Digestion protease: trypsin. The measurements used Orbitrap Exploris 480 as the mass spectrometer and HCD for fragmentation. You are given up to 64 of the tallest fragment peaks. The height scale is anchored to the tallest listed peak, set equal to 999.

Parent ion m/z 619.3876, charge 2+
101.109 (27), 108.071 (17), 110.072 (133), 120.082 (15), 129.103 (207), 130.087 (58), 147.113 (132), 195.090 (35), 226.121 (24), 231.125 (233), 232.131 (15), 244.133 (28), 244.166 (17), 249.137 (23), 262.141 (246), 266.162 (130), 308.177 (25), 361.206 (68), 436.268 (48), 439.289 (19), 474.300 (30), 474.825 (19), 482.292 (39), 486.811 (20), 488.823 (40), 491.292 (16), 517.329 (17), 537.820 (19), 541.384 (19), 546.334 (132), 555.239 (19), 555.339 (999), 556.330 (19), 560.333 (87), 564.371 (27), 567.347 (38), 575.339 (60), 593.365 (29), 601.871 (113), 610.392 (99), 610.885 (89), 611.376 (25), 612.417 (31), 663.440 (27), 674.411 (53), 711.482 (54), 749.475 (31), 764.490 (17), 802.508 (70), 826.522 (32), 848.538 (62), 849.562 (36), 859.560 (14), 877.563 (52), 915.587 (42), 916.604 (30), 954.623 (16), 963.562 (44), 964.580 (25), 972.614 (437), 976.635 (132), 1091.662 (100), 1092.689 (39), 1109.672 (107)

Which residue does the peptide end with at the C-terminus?
Lysine (K)

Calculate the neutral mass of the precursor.
1236.761 Da, the result of (m/z minus 1.00728) times 2.

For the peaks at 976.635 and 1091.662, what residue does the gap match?
It works out to 115.027, which fits aspartate (D) (residue mass 115.027).

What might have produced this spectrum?
KHGLKVTLVDK [very high, 99%]

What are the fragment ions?
a1 (101.109); imm(H) (110.072); y1-H2O (129.103); y1-NH3 (130.087); y1 (147.113); HG internal (195.090); y2-H2O (244.133); b2-NH3 (249.137); y2 (262.141); b2 (266.162); y3 (361.206); b4 (436.268); b8++ (439.289); y4 (474.300); y9++ (486.811); b9++ (488.823); b10-NH3++ (537.820); b10++ (546.334); y10++ (555.339); b5 (564.371); y5 (575.339); b6 (663.440); y6 (674.411); b7 (764.490); y7 (802.508); b8-H2O (859.560); b8 (877.563); y8 (915.587); y9 (972.614); b9 (976.635); b10 (1091.662); y10 (1109.672)

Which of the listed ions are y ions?
y1, y2, y3, y4, y5, y6, y7, y8, y9 and y10.

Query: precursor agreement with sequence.
Calculated m/z 619.3850 implies an error of +4.2 ppm.

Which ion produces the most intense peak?
The m/z 555.339 peak is y10++, meaning the last 10 residues (HGLKVTLVDK), charge 2+.

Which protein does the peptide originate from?
Adenylyl-sulfate reductase subunit alpha (aprA, A0A6N7ITY8, Desulfofundulus thermobenzoicus), residues 35 to 45 (not unique: other genes encoding it, 1).